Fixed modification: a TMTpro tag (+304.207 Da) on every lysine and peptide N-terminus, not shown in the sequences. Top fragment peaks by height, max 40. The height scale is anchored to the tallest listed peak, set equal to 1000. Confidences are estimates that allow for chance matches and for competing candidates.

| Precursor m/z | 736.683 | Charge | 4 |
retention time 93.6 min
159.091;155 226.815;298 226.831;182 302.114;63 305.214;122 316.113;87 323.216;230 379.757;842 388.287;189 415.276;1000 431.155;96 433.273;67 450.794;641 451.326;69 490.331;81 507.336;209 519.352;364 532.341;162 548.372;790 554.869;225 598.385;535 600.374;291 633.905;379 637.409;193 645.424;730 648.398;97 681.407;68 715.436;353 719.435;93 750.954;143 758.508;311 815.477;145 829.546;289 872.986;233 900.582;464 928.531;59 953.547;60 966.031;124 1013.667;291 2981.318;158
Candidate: GAVLLAALWDEAYASAGKPK
Estimated confidence: confident
Mods: only the fixed ones | Molecular formula: C118[13C]21H222N26[15N]6O36 | Calculated mass: 2942.7051 Da | Taxon: Bdellovibrio bacteriovorus | Precursor neutral mass: 2942.703 Da | Order not shown by the fragments: G1-A2, G17-K18, P19-K20
Peak annotations: W immonium = 159.091 | internal WD = 302.114 | whole tag = 305.214 | internal DEA = 316.113 | internal WDE = 431.155 | b2 = 433.273 | internal GK = 490.331 | y4^2 = 519.352 | b3 = 532.341 | y2 = 548.372 | y5^2 = 554.869 | y6^2 = 598.385 | y7^2 = 633.905 | b4 = 645.424 | internal SAGK = 648.398 | y8^2 = 715.436 | y9^2 = 750.954 | b5 = 758.508 | y10^2 = 815.477 | b6 = 829.546 | y11^2 = 872.986 | b7 = 900.582 | y12^2 = 966.031 | b8 = 1013.667

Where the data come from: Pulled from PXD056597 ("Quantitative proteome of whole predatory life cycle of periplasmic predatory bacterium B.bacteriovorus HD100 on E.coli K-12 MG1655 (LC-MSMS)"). The sample analysed here came from Bdellovibrio bacteriovorus HD100. The sample: strain: HD100 and K-12 MG1655; material: cell pellet; genotype: wild type; medium: Ca/HEPES buffer. The protein sample was treated with trypsin for digestion. Note that the instrument was Orbitrap Fusion Lumos.